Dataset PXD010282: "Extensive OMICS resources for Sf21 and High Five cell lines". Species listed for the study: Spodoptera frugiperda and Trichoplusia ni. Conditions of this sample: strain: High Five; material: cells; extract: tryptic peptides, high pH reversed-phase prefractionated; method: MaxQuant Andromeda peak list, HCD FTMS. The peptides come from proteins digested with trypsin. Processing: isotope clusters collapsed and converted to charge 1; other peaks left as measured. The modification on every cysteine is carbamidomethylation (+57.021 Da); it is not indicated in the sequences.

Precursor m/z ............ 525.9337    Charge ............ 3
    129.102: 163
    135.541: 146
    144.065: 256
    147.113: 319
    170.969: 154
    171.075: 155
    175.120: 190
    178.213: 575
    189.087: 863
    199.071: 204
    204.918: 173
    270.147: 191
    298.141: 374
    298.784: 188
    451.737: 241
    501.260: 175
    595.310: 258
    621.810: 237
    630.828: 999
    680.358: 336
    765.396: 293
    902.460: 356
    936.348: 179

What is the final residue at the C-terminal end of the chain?
It is lysine (K).

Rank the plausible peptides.
DTVASTVHTTVDTTK [99%]

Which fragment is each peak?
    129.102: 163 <y1-H2O>
    135.541: 146 <n/a>
    144.065: 256 <n/a>
    147.113: 319 <y1>
    170.969: 154 <n/a>
    171.075: 155 <n/a>
    175.120: 190 <n/a>
    178.213: 575 <n/a>
    189.087: 863 <a2>
    199.071: 204 <b2-H2O>
    204.918: 173 <n/a>
    270.147: 191 <n/a>
    298.141: 374 <b3-H2O>
    298.784: 188 <n/a>
    451.737: 241 <y8^2>
    501.260: 175 <y9^2>
    595.310: 258 <y11^2>
    621.810: 237 <y12-H2O^2>
    630.828: 999 <y12^2>
    680.358: 336 <y13^2>
    765.396: 293 <y7>
    902.460: 356 <y8>
    936.348: 179 <n/a>

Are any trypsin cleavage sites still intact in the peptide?
It has none.

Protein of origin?
Perilipin-4-like isoform X1 (LOC113502218, A0A7E5WFK9, Trichoplusia ni), residues 489 to 503.

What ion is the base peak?
m/z 630.828 is identified as y12^2, representing the last 12 residues (ASTVHTTVDTTK), charge 2+.